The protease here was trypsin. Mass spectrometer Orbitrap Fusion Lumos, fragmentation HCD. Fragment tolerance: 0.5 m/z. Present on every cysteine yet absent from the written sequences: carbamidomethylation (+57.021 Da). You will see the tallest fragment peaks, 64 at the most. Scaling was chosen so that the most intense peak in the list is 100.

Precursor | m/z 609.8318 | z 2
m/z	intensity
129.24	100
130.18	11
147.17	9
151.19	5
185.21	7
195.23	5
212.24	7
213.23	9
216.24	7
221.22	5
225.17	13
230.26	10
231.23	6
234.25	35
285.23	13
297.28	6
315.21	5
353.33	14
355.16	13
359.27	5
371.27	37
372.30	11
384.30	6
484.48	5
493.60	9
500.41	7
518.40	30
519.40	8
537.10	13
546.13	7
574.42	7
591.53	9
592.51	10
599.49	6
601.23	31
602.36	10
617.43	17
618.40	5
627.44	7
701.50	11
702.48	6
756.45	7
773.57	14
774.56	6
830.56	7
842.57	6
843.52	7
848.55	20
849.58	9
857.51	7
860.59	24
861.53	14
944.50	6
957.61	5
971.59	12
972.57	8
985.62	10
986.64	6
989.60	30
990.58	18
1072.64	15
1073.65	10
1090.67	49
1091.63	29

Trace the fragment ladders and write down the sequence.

The neutral mass calculated from the precursor m/z 609.8318 and charge 2+ is 1217.649 Da.

y series read C-terminus first; origin at water plus a proton (19.018):
y1 147.17: +128.15 = K/Q
y2 234.25: +87.08 = S
y3 371.27: +137.02 = H
y4 518.40: +147.13 = F
y5 617.43: +99.03 = V
y(n) 773.57: +156.14 = possibly R, or G + V (order not shown)
y(n) 860.59: +87.02 = S
y(n) 989.60: +129.01 = E
y(n) 1090.67: +101.07 = T
Spacing between the final y ion and MH+: 127.99 = K/Q

Starting from a proton (1.007), the b series reads from the N-terminus:
b2 230.26: +229.25 = possibly D + N, or K/Q + T (order not shown)
b3 359.27: +129.01 = E
b(n) 701.50: +342.23 = possibly R + W (order not shown)
b(n) 848.55: +147.05 = F
b(n) 985.62: +137.07 = H
b(n) 1072.64: +87.02 = S
Final b -> MH+ less water: 128.01 = K/Q

Sequence with mass gaps: (K/Q)TES[156.14]VFHS(K/Q).

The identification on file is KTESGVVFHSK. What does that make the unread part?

156.14 Da is GV, whose residues add up to 156.090.
Peptide mass: 1217.640 Da (calculated).

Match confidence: very high
Peak labels:
y1-H2O	129.24
y1	147.17
b2-H2O	212.24
b2-NH3	213.23
y2-H2O	216.24
b2	230.26
y2	234.25
y3-H2O	353.33
b3	359.27
y3	371.27
y3 M+1	372.30
y4-H2O	500.41
y4	518.40
y4 M+1	519.40
b10++ or y10-H2O++	537.10
a6	574.42
y5-H2O	599.49
precursor-H2O++	601.23
y5	617.43
y5 M+1	618.40
b7	701.50
b7 M+1	702.48
y7-NH3	756.45
y7	773.57
y7 M+1	774.56
b8-H2O	830.56
y8-H2O	842.57
y8-NH3	843.52
b8	848.55
b8 M+1	849.58
y8	860.59
y8 M+1	861.53
a9	957.61
y9-H2O	971.59
b9	985.62
b9 M+1	986.64
y9	989.60
y9 M+1	990.58
b10	1072.64
y10	1090.67
y10 M+1	1091.63